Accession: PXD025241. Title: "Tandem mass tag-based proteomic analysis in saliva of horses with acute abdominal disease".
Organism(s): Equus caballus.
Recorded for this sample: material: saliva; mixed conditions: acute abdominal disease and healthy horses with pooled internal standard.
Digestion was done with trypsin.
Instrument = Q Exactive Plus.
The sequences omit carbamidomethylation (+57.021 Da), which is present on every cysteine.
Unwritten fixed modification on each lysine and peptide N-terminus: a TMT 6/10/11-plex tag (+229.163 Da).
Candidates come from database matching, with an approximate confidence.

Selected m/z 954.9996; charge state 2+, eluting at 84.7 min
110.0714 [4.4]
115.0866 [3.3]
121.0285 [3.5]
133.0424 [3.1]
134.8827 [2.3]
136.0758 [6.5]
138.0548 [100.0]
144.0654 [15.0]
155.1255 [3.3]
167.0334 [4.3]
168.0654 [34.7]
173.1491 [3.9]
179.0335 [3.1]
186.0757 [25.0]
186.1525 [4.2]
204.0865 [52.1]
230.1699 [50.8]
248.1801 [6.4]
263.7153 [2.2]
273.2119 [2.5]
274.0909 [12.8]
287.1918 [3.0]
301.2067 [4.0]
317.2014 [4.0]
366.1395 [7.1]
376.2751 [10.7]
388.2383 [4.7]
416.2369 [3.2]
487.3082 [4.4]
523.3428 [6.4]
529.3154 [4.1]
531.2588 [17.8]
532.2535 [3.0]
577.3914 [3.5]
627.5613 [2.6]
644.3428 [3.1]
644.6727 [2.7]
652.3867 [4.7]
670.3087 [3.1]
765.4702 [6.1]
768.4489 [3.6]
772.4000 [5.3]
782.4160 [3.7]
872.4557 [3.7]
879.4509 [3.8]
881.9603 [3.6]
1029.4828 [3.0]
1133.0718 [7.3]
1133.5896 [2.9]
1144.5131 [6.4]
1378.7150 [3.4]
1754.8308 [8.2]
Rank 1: GEDIQQEDIEKF
Confidence: 0.90
Also possible: n/a
Formula: C78[13C]8H135N17[15N]2O29; Monoisotopic mass: 1907.9882 Da; Precursor error: -1.9 ppm; Bond coverage: 9 of 11; Protein match: Lipocalin/cytosolic fatty-acid binding domain-containing protein (LOC106781327, A0A9L0T441); Residues: 169-180; Protein's organism: Equus caballus; Observed mass: 1907.985 Da; Cleavage: one end was not made by the enzyme
Fragment ions:
whole tag 230.1699
b1+ 287.1918
a2+ 388.2383
b2+ 416.2369
y2+ 523.3428
b3+ 531.2588
b4+ 644.3428
y3+ 652.3867
y4+ 765.4702
b5+ 772.4000
b11++ 872.4557
b8+ 1144.5131
y9+ 1378.7150